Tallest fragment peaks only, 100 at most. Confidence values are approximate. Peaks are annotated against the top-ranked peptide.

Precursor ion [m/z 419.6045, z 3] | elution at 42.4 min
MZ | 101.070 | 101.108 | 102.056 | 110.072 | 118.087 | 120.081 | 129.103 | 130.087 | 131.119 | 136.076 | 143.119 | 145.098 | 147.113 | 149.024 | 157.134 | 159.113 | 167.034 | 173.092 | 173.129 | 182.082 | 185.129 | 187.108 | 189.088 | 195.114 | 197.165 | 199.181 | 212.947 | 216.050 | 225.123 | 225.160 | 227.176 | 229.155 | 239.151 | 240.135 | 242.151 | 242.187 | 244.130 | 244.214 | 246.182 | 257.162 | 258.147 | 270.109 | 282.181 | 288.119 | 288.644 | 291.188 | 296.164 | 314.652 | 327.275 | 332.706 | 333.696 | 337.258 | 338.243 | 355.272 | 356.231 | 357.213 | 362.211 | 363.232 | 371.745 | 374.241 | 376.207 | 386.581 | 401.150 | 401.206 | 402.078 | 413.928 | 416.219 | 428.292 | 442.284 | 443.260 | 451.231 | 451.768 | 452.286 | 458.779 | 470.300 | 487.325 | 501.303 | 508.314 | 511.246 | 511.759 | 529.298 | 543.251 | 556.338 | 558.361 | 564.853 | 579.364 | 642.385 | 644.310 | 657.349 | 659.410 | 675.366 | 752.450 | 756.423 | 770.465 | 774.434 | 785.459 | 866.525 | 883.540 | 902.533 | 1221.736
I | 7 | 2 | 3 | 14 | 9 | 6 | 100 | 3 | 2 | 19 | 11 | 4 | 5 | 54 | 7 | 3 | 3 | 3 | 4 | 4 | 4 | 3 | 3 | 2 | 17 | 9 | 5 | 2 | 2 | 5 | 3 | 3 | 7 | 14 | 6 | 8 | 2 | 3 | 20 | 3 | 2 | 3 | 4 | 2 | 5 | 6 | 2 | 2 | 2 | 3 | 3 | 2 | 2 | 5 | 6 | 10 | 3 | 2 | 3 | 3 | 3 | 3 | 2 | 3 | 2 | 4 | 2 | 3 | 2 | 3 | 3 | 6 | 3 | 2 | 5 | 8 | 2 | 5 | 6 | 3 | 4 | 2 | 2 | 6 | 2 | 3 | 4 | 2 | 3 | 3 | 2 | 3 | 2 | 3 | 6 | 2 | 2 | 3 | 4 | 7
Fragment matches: 101.070 is Imm-Q | 101.108 is a(1) | 118.087 is y(1) | 225.160 is b(2)-17 | 229.155 is y(2)-17 | 242.187 is b(2) | 246.182 is y(2) | 270.109 is int(DTA-18) | 288.119 is int(DTA) | 291.188 is b(5)-17(2+) | 327.275 is a(3) | 337.258 is b(3)-18 | 338.243 is b(3)-17 | 355.272 is b(3) | 356.231 is y(3)-18 | 357.213 is y(3)-17 | 374.241 is y(3) | 401.206 is int(DTAL) | 413.928 is prec-17(3+) | 442.284 is b(8)(2+) | 443.260 is y(8)-17(2+) | 451.768 is y(8)(2+) | 470.300 is y(4)-17 | 487.325 is y(4) | 508.314 is y(9)(2+) | 556.338 is y(10)-17(2+) | 558.361 is y(5) | 564.853 is y(10)(2+) | 642.385 is y(6)-17 | 659.410 is y(6) | 756.423 is y(7)-18 | 774.434 is y(7) | 866.525 is b(8)-17 | 902.533 is y(8)
Candidate sequences:
  KILKDTALQKV | 0.99
Precursor mass error: +4.2 ppm
Share of listed intensity explained: 28%
Backbone bonds with an ion: 10 of 10
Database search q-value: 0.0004
Source protein: GATOR2 complex protein WDR59 (WDR59, Q6PJI9)
Taxon: Homo sapiens
Residues the ladder does not order: none

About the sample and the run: Sample: Homo sapiens. Recorded for this sample: extract: MHC class I immunoprecipitated peptides. These are peptides measured without any protease digest. Which instrument? orbitrap.